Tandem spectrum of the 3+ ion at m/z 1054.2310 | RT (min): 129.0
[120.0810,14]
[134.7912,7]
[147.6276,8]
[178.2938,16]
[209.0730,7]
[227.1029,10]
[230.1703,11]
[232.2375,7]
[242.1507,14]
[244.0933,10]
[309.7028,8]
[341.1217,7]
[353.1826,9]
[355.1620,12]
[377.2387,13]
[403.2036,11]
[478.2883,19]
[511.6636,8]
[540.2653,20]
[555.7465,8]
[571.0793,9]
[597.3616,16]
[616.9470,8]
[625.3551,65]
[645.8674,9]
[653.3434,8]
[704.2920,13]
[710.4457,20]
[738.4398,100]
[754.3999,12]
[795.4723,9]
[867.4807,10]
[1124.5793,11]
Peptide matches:
- (tmt)-FTFIPEQSFDQLLQLQEITLHNNR, probability 90%
PTMs: a TMT 6/10/11-plex tag on the N-terminus | Theoretical neutral mass: 3159.6556 Da | Precursor error: +4.9 ppm | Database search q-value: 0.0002 | Source protein: Oligodendrocyte-myelin glycoprotein (Omg, Q63912) | Neutral mass: 3159.671 Da | Order taken from the database: P5-L15, Q16-E17, N22-R24
Explained peaks: 120.08 (F immonium) | 227.10 (int. PE) | 230.17 (tag ion) | 242.15 (int. QL) | 244.09 (int. DQ) | 355.16 (int. PEQ) | 377.24 (b1) | 403.20 (y3) | 478.29 (b2) | 540.27 (y4) | 597.36 (a3) | 625.36 (b3) | 653.34 (y5) | 704.29 (int. PEQSFD) | 710.45 (a4) | 738.44 (b4) | 754.40 (y6) | 867.48 (y7) | 1124.58 (y9)

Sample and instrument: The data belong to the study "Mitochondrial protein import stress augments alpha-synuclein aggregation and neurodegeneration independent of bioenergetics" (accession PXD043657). Material from Mus musculus was analysed. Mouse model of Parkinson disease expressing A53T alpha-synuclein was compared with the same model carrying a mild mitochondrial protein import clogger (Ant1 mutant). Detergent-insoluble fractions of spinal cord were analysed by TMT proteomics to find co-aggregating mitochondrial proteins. Protease used: trypsin. Data acquired on Orbitrap Fusion Lumos.